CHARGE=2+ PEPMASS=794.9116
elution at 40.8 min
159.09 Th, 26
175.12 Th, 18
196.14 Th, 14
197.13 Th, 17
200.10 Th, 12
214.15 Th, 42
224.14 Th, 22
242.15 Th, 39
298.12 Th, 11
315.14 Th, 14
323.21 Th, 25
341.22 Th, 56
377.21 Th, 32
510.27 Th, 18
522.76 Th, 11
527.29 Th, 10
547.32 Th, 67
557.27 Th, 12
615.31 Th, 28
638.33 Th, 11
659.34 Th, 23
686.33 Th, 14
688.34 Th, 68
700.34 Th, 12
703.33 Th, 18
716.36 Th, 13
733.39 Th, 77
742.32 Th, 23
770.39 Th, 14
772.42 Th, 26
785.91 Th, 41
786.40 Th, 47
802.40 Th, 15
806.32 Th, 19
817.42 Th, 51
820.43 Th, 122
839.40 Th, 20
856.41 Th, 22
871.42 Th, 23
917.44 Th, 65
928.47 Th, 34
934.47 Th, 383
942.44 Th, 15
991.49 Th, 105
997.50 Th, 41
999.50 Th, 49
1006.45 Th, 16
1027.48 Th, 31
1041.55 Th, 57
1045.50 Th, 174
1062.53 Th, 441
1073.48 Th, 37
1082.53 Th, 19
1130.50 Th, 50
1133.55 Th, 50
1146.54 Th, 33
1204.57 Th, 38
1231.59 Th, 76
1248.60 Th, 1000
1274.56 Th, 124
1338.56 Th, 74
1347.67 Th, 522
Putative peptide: QLVWQNSWGITTR (confident, 99%)
Formula: C72H109N21O20
Precursor mass error: -4.5 ppm
Backbone bonds with an ion: 9 of 12
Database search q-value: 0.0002
Protein: proline--tRNA ligase (PPAR00522_LOCUS13605, A0A7S0V630)
Precursor neutral mass: 1587.809 Da
Stretches of unproven order: Q1-L2, G9-I10
Fragment assignments: 159.09 is imm(W), 175.12 is y1, 214.15 is a2, 224.14 is b2-H2O, 242.15 is b2, 315.14 is WQ internal, 323.21 is b3-H2O, 341.22 is b3, 377.21 is y3, 510.27 is b4-NH3, 522.76 is y9-H2O 2+, 527.29 is b4, 547.32 is y5, 638.33 is b5-NH3, 733.39 is y6, 785.91 is parent-H2O 2+, 786.40 is parent-NH3 2+, 820.43 is y7, 839.40 is b7-NH3, 917.44 is y8-NH3, 934.47 is y8, 1045.50 is y9-NH3, 1062.53 is y9, 1231.59 is y10-NH3, 1248.60 is y10, 1347.67 is y11

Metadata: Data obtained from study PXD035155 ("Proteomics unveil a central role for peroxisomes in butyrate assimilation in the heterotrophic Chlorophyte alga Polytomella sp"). Derived from Polytomella sp. SAG 198.80. The sample: strain: SAG 198.80; material: cells; medium: HAP medium with acetate (1 gC/L); time: exponential growth phase. Proteins were proteolysed with trypsin. Data acquired on Q Exactive HF.